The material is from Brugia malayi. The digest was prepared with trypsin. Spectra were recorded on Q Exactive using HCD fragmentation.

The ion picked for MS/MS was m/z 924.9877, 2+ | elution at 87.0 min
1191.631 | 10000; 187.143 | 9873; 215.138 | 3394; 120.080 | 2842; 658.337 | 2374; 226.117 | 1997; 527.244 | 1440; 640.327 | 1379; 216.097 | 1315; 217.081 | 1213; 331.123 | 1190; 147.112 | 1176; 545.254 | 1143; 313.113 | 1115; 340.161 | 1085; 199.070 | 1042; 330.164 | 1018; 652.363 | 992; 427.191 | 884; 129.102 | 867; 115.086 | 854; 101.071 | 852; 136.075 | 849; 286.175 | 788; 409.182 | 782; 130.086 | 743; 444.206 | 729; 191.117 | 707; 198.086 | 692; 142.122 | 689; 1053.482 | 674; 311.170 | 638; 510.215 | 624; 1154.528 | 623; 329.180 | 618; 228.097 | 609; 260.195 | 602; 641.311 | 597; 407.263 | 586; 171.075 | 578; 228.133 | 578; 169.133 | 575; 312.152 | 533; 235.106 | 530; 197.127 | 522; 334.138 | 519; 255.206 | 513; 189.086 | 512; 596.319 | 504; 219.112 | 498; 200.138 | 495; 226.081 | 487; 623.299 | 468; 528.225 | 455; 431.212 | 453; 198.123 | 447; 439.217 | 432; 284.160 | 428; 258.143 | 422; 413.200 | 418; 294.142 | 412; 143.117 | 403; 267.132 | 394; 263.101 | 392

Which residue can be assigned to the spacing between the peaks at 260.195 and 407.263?
For a gap of 147.068, the match is phenylalanine (F), with residue mass 147.068.

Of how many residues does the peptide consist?
17 residues long.

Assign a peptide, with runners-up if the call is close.
TIDTNIPQNSISSAFLK (prob. 99%)

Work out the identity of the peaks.
101.071 imm(Q)
120.080 imm(F)
129.102 y1-H2O
130.086 y1-NH3
147.112 y1
187.143 a2
189.086 internal-DT-CO
191.117 internal-AF-CO
197.127 b2-H2O
198.086 internal-TN-H2O
198.123 internal-PQ-CO
199.070 internal-DT-H2O
200.138 internal-NI-CO
215.138 b2
216.097 internal-TN
217.081 internal-DT
219.112 internal-AF
226.117 internal-PQ
228.133 internal-NI
260.195 y2
311.170 internal-TNI-H2O
312.152 b3-H2O
313.113 internal-DTN-H2O
329.180 internal-TNI
330.164 b3
331.123 internal-DTN
340.161 internal-PQN
407.263 y3
413.200 b4-H2O
427.191 internal-PQNS
431.212 b4
444.206 internal-IDTN
527.244 b5-H2O
528.225 b5-NH3
545.254 b5
596.319 y11^2+
640.327 b6-H2O
641.311 b6-NH3
652.363 y6
658.337 b6
1191.631 y11

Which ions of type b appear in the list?
b2, b3, b4, b5 and b6.

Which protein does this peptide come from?
Macrophage migration inhibitory factor homolog (Bm1_28435, P91850), residues 5 to 21.

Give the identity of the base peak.
Peak at m/z 1191.631, assigned y11: the last 11 residues (PQNSISSAFLK), charge 1+.

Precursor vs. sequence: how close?
m/z calculated: 924.9887. Resulting error: -1.1 ppm.